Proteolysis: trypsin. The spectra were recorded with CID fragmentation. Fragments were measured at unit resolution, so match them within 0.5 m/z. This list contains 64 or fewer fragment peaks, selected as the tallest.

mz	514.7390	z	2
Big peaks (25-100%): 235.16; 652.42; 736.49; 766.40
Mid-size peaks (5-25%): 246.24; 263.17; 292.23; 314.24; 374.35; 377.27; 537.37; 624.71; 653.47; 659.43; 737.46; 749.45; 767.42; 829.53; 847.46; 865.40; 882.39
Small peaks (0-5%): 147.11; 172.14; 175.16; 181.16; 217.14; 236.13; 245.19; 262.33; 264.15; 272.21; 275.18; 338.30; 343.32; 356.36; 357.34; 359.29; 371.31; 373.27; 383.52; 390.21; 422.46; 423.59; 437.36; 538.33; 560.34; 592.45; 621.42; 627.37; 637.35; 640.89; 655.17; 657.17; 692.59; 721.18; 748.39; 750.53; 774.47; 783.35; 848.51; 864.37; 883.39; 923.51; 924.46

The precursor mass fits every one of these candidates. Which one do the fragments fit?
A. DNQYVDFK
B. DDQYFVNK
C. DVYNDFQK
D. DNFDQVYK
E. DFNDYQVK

E, that is, DFNDYQVK. Matched b and y ions per candidate: 2 for A, 3 for B, 5 for C, 5 for D and 12 for E.

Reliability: confident
Interpreted peaks:
* 147.11 = y1
* 235.16 = a2
* 245.19 = b2-H2O
* 246.24 = y2
* 263.17 = b2
* 356.36 = y3-H2O
* 359.29 = b3-H2O
* 374.35 = y3
* 377.27 = b3
* 537.37 = y4
* 538.33 = y4 isotope
* 652.42 = y5
* 653.47 = y5 isotope
* 748.39 = y6-H2O
* 749.45 = y6-NH3
* 750.53 = y6-NH3 isotope
* 766.40 = y6
* 767.42 = y6 isotope
* 783.35 = b6
* 864.37 = b7-H2O
* 865.40 = b7-NH3
* 882.39 = b7
* 883.39 = b7 isotope